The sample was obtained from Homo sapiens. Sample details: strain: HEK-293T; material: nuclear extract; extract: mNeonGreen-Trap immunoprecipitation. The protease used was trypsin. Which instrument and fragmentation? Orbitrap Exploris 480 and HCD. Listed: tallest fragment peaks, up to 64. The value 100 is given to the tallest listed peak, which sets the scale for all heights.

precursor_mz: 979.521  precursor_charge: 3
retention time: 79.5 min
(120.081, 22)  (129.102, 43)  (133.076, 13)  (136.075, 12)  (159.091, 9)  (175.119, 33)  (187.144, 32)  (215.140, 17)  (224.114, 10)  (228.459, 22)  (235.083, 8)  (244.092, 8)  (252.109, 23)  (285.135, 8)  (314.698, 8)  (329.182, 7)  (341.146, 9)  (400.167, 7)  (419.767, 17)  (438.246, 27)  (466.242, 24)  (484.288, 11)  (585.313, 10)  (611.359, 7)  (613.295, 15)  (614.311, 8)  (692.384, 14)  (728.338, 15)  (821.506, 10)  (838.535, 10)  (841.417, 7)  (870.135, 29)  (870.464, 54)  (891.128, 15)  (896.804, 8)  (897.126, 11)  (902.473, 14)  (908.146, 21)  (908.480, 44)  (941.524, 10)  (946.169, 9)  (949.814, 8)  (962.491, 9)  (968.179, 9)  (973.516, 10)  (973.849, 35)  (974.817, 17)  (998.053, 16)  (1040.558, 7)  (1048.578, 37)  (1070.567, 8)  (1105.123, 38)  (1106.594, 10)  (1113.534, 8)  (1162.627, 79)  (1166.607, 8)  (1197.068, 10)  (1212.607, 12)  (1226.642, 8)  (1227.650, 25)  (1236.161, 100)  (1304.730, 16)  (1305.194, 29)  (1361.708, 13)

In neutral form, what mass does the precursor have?
2935.541 Da. Working: subtract the proton mass 1.00728 from the m/z, then multiply by 3.

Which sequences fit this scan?
TLNHFDLTNGVLVESLSEEPLPSLRR, 99%

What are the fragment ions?
120.08 imm(F), 175.12 y1, 187.14 a2, 215.14 b2, 224.11 internal NH-CO, 252.11 internal NH, 285.14 internal HF, 314.70 y5(2+), 329.18 b3, 419.77 y7(2+), 438.25 a4, 466.24 b4, 484.29 y8(2+), 611.36 y5-NH3, 692.38 y12(2+), 728.34 b6, 821.51 y7-NH3, 838.54 y7, 841.42 b7, 870.14 y23(3+), 870.46 y23(3+) iso1, 908.15 y24(3+), 908.48 y24(3+) iso1, 973.52 parent-H2O(3+), 973.85 parent-NH3(3+), 998.05 y18(2+), 1048.58 y19(2+), 1105.12 y20(2+), 1113.53 b10, 1162.63 y21(2+), 1166.61 y10-NH3, 1212.61 b11, 1227.65 y22-NH3(2+), 1236.16 y22(2+), 1361.71 y24(2+)